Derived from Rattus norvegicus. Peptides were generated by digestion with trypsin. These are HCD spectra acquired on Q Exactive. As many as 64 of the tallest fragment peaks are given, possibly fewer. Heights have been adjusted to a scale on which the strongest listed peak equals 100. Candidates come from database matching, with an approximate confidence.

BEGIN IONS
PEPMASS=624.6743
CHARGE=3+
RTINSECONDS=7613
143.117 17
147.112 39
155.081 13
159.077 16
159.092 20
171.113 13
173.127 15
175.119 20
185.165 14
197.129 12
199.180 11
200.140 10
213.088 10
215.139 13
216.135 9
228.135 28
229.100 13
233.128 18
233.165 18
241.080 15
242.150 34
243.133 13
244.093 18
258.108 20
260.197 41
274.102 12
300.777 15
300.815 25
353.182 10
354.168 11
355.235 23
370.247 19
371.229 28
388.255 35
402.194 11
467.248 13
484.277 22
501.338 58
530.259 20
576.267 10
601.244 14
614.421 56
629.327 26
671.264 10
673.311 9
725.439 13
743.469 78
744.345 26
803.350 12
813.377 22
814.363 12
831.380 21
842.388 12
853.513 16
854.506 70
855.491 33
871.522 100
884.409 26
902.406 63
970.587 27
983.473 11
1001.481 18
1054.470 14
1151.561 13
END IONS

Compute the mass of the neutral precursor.
With 1.00728 as the proton mass, (m/z − 1.00728) × 3 = 1871.001 Da.

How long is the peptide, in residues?
17 residues.

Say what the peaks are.
y1 (147.112), y2 (260.197), y3 (388.255), y4 (501.338), y5 (614.421), y6 (743.469), y7 (871.522), y8 (970.587), b2 (159.077), b4 (402.194), b5 (530.259), b6 (629.327), b7 (744.345), b8 (831.380), b9 (902.406), b10 (1001.481), y3-H2O (370.247), y3-NH3 (371.229), y7-H2O (853.513), y7-NH3 (854.506), b8-H2O (813.377), b8-NH3 (814.363), b9-H2O (884.409), b10-H2O (983.473), int AV-CO (143.117), int AV (171.113), int QV-CO (200.140), int EL-CO (215.139), int SK (216.135), int QV (228.135), int LQ (242.150), int EL (243.133), int DQ (244.093), int QE (258.108), int DSA (274.102), int LLQ (355.235), int QELL (484.277)

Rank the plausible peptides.
  ASKDQVDSAVQELLQLK, firm, 99%

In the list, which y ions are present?
y1, y2, y3, y4, y5, y6, y7 and y8.

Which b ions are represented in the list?
b2, b4, b5, b6, b7, b8, b9 and b10.

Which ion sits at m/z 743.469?
m/z 743.469: y6, the last 6 residues (ELLQLK), charge 1+.